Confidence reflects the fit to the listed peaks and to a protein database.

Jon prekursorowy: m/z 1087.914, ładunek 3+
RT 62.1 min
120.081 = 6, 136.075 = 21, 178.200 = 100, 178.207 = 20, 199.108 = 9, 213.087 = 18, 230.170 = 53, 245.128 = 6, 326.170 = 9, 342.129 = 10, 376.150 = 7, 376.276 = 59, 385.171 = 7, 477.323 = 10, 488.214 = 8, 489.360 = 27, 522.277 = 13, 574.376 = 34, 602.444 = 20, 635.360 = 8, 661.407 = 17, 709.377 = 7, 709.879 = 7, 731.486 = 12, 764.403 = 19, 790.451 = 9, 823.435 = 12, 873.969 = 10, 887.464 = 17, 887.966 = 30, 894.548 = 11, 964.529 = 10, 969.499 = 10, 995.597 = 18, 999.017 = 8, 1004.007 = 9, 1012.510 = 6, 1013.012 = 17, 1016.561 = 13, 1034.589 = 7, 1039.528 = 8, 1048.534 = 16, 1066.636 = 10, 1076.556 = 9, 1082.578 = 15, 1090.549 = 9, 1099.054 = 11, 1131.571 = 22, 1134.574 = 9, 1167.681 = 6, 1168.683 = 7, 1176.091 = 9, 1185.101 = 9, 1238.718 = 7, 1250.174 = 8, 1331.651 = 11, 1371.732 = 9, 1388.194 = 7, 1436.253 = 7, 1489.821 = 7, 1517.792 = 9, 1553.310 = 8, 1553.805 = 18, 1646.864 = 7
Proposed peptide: (tmt)-YELELRPTGEVEQYSATATYELLK(tmt)
Certainty: 99%
Molecular formula: C142[13C]8H235N31[15N]2O47
Monoisotopic mass: 3260.7222 Da
Matched intensity: 44%
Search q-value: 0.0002
Source protein: Apolipoprotein B-100 (Apob, E9Q414)
Residues: 1001-1024
Organism: Mus musculus
Measured neutral mass: 3260.720 Da
Stretches of unproven order: Y1-E2, L5-E10, V11-E12, Y14-S15
Interpreted peaks:
136.075	imm(Y)
230.170	intact tag
376.276	y(1)
385.171	internal PTGE
489.360	y(2)
522.277	b(2)
602.444	y(3)
635.360	b(3)
709.377	b(10)++
709.879	b(10)++ iso1
731.486	y(4)
764.403	b(4)
823.435	b(12)++
887.464	b(13)++
887.966	b(13)++ iso1
894.548	y(5)
995.597	y(6)
1004.007	b(15)-NH3++
1012.510	b(15)++
1016.561	b(6)-NH3
1066.636	y(7)
1167.681	y(8)
1168.683	y(8) iso1
1176.091	b(19)-NH3++
1238.718	y(9)

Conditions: The biological material was derived from Mus musculus. Sample conditions: run type: fraction series; material: liver; genotype: Hlcs floxed; time: 24 h fasted; tmt mix: eGFP-injected control and iCre-injected Hlcs liver knockout; fraction: 2. Peptides were generated by digestion with trypsin. Recorded with HCD fragmentation (instrument: Orbitrap Fusion Lumos).